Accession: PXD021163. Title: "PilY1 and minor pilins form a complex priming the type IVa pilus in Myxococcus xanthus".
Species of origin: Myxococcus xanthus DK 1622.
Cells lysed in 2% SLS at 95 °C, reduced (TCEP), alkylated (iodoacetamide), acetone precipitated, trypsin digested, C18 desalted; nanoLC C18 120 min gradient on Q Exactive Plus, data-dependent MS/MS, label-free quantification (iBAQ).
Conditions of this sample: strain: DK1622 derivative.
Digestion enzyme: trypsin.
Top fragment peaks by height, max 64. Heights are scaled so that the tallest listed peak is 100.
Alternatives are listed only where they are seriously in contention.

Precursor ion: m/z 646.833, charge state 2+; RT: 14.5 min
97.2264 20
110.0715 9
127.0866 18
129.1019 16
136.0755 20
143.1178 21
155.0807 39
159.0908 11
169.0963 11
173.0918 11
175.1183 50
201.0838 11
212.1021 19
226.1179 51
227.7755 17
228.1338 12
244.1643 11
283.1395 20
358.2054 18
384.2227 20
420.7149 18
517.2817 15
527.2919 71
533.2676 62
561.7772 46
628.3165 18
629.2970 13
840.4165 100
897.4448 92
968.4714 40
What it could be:
- AVGPAGPSEPSAPR 0.99
Modifications: none; Formula: C55H89N17O19; Calculated mass: 1291.6521 Da; Intensity explained: 74%; Bonds covered: 7 of 13; From protein: LysM domain protein (MXAN_2062, Q1DAN2); Location: 266-279; Species: Myxococcus xanthus
Peak labels:
  175.1183 y1
  527.2919 y5
  840.4165 y8
  420.7149 y8^2+
  897.4448 y9
  968.4714 y10
  533.2676 y11^2+
  561.7772 y12^2+
  228.1338 b3
  143.1178 a2
  127.0866 internal GP-CO
  155.0807 internal GP
  169.0963 internal PA
  226.1179 internal GPA
  283.1395 internal GPAG